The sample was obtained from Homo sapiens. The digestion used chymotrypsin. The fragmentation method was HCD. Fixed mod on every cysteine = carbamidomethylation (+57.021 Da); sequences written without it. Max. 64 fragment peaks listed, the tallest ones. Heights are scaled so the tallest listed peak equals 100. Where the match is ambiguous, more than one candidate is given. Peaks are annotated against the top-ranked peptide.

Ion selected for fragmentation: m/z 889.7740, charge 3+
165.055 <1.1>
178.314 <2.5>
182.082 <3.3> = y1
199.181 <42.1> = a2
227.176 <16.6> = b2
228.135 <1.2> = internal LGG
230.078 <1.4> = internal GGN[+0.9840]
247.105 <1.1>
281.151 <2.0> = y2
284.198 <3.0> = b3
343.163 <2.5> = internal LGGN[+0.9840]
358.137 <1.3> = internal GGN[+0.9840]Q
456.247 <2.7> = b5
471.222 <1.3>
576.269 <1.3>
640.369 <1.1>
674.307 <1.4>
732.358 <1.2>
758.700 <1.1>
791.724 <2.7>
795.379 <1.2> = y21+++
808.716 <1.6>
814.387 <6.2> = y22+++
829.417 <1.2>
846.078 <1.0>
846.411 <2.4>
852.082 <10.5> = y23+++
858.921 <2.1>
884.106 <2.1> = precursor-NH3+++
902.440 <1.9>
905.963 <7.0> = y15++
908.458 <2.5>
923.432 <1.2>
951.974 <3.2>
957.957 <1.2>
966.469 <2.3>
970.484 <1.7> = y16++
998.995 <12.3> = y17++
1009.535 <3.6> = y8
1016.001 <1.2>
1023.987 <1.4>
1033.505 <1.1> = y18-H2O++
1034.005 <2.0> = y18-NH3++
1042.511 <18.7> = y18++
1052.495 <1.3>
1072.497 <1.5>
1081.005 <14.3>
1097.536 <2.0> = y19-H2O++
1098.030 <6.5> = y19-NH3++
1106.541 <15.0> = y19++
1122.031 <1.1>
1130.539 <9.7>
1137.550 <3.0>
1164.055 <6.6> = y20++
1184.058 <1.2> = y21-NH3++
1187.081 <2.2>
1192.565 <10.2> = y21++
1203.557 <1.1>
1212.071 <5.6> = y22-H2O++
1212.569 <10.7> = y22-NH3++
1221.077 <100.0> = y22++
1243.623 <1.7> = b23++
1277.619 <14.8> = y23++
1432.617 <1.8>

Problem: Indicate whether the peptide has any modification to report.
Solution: Yes, it has deamidation on N5.

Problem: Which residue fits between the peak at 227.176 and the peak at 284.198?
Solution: gap=57.022; residue=glycine (G); residue mass=57.021

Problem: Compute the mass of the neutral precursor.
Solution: 2666.300 Da, found by subtracting 1.00728 from the m/z and multiplying the difference by 3.

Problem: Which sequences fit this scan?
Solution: ILGGN[+0.9840]QSGEGCVITRDRKESLDVY [almost certain]